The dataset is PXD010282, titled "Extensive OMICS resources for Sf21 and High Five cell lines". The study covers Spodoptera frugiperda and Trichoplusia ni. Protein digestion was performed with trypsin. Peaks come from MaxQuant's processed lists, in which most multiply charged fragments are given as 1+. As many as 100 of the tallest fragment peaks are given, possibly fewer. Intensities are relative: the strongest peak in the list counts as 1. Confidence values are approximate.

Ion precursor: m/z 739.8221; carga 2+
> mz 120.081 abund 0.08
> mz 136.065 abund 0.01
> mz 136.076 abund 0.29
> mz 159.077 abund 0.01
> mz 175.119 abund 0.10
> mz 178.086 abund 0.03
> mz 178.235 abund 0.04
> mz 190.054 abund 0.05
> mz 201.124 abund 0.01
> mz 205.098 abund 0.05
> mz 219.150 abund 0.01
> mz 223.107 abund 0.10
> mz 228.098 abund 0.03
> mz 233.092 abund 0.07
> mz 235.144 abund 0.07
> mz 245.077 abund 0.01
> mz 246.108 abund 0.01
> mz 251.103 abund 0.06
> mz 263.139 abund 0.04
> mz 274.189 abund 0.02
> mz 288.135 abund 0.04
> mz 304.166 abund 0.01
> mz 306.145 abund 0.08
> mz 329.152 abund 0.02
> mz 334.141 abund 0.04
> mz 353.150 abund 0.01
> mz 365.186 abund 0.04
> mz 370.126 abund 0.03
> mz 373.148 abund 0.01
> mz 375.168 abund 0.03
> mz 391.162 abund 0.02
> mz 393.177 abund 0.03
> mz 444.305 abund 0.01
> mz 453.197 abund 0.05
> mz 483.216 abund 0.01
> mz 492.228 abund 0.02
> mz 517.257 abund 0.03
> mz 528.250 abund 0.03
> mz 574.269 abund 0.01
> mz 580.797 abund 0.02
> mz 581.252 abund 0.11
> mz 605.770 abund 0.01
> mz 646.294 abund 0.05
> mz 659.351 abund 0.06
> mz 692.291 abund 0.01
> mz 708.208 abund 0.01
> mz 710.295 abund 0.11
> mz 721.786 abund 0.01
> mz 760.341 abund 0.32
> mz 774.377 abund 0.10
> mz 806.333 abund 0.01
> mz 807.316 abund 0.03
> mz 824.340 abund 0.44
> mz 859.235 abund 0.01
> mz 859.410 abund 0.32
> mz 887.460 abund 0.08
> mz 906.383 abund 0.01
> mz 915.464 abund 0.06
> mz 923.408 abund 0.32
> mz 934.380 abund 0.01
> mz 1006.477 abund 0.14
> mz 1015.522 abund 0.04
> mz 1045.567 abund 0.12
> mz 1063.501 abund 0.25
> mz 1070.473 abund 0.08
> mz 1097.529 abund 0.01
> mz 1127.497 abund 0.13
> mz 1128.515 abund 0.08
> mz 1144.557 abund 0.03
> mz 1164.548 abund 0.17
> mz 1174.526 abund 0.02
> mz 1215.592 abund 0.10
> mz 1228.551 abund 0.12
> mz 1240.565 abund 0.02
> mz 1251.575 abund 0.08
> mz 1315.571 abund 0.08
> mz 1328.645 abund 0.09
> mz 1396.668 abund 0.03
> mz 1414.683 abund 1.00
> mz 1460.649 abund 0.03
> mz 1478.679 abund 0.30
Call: YSTGFVNEQM[+15.9949]MR (confidence 0.50); or YSTGFVNEQMM[+15.9949]R (confidence 0.50)
Protein match: NADH-cytochrome b5 reductase (LOC113508463, A0A7E5X2B7)
Protein positions: 268-279
Species: Trichoplusia ni
Precursor neutral mass: 1477.630 Da
Fragment matches for the leading candidate: 175.119 -> y1+; 453.197 -> y3+; 581.252 -> y4+; 710.295 -> y5+; 824.340 -> y6+; 923.408 -> y7+; 1070.473 -> y8+; 1127.497 -> y9+; 1228.551 -> y10+; 1315.571 -> y11+; 251.103 -> b2+; 517.257 -> y4-CH4SO+; 646.294 -> y5-CH4SO+; 692.291 -> y5-H2O+; 760.341 -> y6-CH4SO+; 806.333 -> y6-H2O+; 807.316 -> y6-NH3+; 859.410 -> y7-CH4SO+; 906.383 -> y7-NH3+; 1006.477 -> y8-CH4SO+; 1063.501 -> y9-CH4SO+; 1164.548 -> y10-CH4SO+; 605.770 -> y10-H2O++; 1251.575 -> y11-CH4SO+; 233.092 -> b2-H2O+; 334.141 -> b3-H2O+; 391.162 -> b4-H2O+; 223.107 -> a2+; 228.098 -> int. STG-H2O; 246.108 -> int. STG; 288.135 -> int. TGF-H2O; 304.166 -> int. GFV; 306.145 -> int. TGF; 393.177 -> int. STGF; 120.081 -> imm. F; 136.076 -> imm. Y